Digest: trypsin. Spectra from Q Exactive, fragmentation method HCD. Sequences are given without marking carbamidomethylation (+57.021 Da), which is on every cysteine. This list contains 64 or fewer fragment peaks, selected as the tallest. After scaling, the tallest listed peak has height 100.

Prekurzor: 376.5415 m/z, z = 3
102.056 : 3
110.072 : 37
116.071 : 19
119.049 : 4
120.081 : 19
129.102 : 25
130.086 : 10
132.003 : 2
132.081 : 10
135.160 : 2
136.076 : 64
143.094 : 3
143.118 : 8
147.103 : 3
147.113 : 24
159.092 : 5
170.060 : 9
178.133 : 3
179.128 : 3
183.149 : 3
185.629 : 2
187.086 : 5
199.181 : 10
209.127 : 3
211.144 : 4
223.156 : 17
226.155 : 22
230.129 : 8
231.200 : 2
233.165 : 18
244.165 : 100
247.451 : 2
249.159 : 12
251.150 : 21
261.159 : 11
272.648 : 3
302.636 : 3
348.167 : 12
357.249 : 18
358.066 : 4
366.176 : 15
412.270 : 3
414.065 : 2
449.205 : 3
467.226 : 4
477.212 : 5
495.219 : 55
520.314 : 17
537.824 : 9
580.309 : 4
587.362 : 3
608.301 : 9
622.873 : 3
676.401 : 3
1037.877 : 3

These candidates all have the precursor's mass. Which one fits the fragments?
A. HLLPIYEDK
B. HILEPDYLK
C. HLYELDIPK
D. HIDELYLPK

D fits best.

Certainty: 99%
Peak assignments: 102.056 Imm-E; 110.072 Imm-H; 129.102 y1-H2O; 130.086 y1-NH3; 136.076 Imm-Y; 147.113 y1; 179.128 y3++; 183.149 LP-CO internal; 211.144 LP internal; 223.156 a2; 226.155 y2-H2O; 244.165 y2; 251.150 b2; 348.167 b3-H2O; 357.249 y3; 366.176 b3; 467.226 a4; 477.212 b4-H2O; 495.219 b4; 520.314 y4; 580.309 a5; 608.301 b5